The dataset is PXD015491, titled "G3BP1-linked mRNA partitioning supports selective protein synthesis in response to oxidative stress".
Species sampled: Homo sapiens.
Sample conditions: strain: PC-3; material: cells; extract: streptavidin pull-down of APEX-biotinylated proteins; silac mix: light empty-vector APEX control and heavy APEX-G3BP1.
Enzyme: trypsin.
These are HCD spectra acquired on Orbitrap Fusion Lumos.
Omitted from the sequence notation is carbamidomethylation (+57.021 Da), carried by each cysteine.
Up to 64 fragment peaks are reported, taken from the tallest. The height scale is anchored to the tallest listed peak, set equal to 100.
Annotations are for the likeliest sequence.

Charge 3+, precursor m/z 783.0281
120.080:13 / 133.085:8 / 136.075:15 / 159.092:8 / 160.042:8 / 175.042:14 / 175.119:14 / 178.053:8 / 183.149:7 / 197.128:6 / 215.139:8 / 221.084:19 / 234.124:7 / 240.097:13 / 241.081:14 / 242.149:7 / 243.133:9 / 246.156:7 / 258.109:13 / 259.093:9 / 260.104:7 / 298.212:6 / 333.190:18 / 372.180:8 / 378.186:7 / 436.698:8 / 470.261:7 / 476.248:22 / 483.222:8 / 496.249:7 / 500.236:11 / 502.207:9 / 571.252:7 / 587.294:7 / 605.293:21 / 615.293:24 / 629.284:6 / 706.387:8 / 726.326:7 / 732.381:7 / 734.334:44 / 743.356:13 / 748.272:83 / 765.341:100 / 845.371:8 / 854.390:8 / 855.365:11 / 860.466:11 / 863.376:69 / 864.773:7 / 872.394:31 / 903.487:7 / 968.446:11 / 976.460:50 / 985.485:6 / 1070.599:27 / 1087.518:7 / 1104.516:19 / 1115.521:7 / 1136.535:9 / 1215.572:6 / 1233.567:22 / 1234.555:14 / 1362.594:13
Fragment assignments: 175.119 y1+ +R, 246.156 y2+ +A, 333.190 y3+ +S, 476.248 y4+ +E(+14.02), 605.293 y5+ +E, 734.334 y6+ +E, 863.376 y7+ +E, 976.460 y8+ +L, 1104.516 y9+ +Q, 1233.567 y10+ +E, 1362.594 y11+ +E, 260.104 b2+ +MQ, 502.207 b4+ +QN, 615.293 b5+ +I, 743.356 b6+ +Q, 872.394 b7+ +E, 985.485 b8+ +L, 845.371 y7-H2O+, 1215.572 y10-H2O+, 726.326 b6-NH3+, 854.390 b7-H2O+, 855.365 b7-NH3+, 968.446 b8-NH3+, 587.294 a5+, 215.139 internal EL-CO, 240.097 internal QE-H2O, 241.081 internal EE-H2O, 242.149 internal IQ, 243.133 internal EL, 258.109 internal QE, 259.093 internal EE, 372.180 internal ELE, 500.236 internal QELE
Rank 1: MQQNIQELEEQLEEEE(+14.02)SAR, good
Precursor error: -0.9 ppm; Bonds covered: 16 of 18; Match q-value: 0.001; Protein match: Myosin-9 (MYH9, P35579); Species: Homo sapiens; Neutral mass: 2346.062 Da; Stretches of unproven order: M1-Q2, Q3-N4